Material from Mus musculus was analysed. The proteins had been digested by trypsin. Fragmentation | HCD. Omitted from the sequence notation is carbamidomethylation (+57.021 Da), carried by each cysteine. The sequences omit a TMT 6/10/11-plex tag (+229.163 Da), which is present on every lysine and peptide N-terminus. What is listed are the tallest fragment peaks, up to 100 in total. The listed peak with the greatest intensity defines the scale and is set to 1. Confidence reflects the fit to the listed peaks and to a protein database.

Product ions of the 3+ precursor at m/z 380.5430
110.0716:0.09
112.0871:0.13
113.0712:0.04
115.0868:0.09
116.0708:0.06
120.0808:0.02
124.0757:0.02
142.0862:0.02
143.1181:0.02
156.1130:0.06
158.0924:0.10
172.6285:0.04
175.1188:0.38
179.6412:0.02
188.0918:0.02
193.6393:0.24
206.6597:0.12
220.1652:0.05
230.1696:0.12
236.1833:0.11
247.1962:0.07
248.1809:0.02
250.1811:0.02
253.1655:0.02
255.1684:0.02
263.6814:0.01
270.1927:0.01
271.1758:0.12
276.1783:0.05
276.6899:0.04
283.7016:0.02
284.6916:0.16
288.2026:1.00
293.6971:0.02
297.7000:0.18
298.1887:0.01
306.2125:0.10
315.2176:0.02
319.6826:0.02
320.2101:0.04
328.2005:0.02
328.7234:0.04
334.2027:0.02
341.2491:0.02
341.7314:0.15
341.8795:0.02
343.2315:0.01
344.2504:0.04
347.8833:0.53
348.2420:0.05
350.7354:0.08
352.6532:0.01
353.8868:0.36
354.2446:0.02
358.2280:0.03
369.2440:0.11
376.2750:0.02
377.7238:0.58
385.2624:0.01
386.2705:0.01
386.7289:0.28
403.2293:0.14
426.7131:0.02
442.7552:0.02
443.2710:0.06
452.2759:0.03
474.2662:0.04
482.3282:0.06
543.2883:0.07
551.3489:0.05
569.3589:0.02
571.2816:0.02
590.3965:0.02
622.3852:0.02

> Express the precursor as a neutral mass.
It is 1138.607 Da, since (m/z − 1.00728) × 3 gives that value.

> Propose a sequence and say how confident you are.
RLS(ph)ADLR
Probability correct: 0.99

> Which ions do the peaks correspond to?
imm. R-NH3 at 112.0871, y1-NH3 at 158.0924, y1 at 175.1188, b1++ at 193.6393, cleaved tag at 230.1696, b2++ at 250.1811, y2-H2O at 270.1927, y2-NH3 at 271.1758, b3-H3PO4++ at 284.6916, y2 at 288.2026, b4-H3PO4++ at 320.2101, prec-H3PO4+++ at 347.8833, b5-H3PO4++ at 377.7238, b1 at 386.2705, y3 at 403.2293, b5++ at 426.7131, y4 at 474.2662, b2-NH3 at 482.3282, y5-H3PO4 at 543.2883

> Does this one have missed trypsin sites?
The count is 1, after R1.

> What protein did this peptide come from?
Microtubule-associated serine/threonine-protein kinase 3 (Mast3, Q3U214), residues 767 to 773.

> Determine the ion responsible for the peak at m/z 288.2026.
At m/z 288.2026: y2, corresponding to the last 2 residues (LR), charge 1+.